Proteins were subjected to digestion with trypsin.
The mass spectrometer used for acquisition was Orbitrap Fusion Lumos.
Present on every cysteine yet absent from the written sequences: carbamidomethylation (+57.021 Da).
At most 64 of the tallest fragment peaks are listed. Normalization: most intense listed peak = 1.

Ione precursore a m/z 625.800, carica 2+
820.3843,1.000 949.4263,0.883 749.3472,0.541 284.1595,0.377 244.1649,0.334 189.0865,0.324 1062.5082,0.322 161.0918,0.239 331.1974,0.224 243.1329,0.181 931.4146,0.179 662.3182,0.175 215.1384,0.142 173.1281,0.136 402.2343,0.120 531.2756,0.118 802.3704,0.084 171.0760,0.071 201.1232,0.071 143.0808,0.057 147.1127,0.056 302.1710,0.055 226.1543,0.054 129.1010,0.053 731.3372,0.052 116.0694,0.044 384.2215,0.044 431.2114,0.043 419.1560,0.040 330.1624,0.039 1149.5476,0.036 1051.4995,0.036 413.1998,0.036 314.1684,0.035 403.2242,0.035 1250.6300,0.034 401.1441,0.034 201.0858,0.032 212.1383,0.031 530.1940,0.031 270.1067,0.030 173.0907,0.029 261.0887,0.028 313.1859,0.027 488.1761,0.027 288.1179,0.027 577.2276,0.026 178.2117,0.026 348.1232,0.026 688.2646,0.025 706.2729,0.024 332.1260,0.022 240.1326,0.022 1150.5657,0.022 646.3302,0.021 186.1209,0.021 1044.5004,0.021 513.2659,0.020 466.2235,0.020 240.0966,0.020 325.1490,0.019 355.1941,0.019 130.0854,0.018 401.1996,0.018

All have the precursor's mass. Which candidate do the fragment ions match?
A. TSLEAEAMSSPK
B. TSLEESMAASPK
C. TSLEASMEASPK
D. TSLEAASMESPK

C

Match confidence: firm, 99%
Labelled peaks: y1-18 129.1010; y1-17 130.0854; y1 147.1127; a2 161.0918; b2-18 171.0760; internal EA-28 173.0907; internal SL-28 173.1281; b2 189.0865; internal EA 201.0858; internal SL 201.1232; internal LE-28 215.1384; y2-18 226.1543; internal LE 243.1329; y2 244.1649; internal ME 261.0887; internal EAS-18 270.1067; b3-18 284.1595; internal EAS 288.1179; b3 302.1710; y3-18 313.1859; y3-17 314.1684; internal SLE 330.1624; y3 331.1974; internal MEA 332.1260; internal SME 348.1232; y4-18 384.2215; internal SLEA 401.1996; y4 402.2343; b4-18 413.1998; internal EASM 419.1560; b4 431.2114; y5-18 513.2659; y5 531.2756; y6 662.3182; y7-18 731.3372; y7 749.3472; y8-18 802.3704; y8 820.3843; y9-18 931.4146; y9 949.4263; y10-18 1044.5004; y10 1062.5082; y11 1149.5476